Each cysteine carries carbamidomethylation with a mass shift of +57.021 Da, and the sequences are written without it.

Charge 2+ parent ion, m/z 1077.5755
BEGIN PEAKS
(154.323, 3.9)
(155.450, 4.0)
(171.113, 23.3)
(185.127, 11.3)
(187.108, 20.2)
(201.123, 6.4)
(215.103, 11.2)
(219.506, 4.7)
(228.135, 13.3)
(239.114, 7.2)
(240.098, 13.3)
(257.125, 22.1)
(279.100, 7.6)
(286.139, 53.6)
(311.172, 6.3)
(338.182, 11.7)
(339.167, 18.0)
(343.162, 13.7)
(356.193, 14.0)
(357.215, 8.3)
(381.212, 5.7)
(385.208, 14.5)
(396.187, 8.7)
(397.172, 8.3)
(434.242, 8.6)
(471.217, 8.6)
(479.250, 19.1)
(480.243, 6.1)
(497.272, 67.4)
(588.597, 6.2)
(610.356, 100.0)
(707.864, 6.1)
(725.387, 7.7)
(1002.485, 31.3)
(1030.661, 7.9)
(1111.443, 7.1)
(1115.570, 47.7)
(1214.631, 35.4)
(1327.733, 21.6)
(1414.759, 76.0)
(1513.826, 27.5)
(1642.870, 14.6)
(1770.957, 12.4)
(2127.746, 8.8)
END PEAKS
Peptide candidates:
1. GIDVQQVSLVINYDLPTNR[Label:13C(6)15N(4)], near certain
Formula: C88[13C]6H154N22[15N]4O31
Matched intensity: 78%
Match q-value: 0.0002
Measured neutral mass: 2153.136 Da
Order not fixed by the main ion series: G1-I2, N12-Y13, P16-N18
Fragment matches:
185.127  y1
497.272  y4
610.356  y5
725.387  y6
1002.485  y8
1115.570  y9
1214.631  y10
1327.733  y11
1414.759  y12
1513.826  y13
171.113  b2
286.139  b3
385.208  b4
480.243  y4-NH3
357.215  a4
187.108  int(VS)
201.123  int(SL)
215.103  int(DV)
228.135  int(VQ)
257.125  int(QQ)
279.100  int(YD)
343.162  int(DVQ)
356.193  int(VQQ)
471.217  int(DVQQ)

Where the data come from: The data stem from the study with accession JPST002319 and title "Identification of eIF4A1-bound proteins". The sample material stems from Homo sapiens. Conditions of this sample: strain: HEK293; material: cells; extract: streptavidin pulldown; silac mix: light naive cells vs heavy SBP-tagged eIF4A1-expressing cells. Digestion was done with trypsin. Recorded on Q Exactive.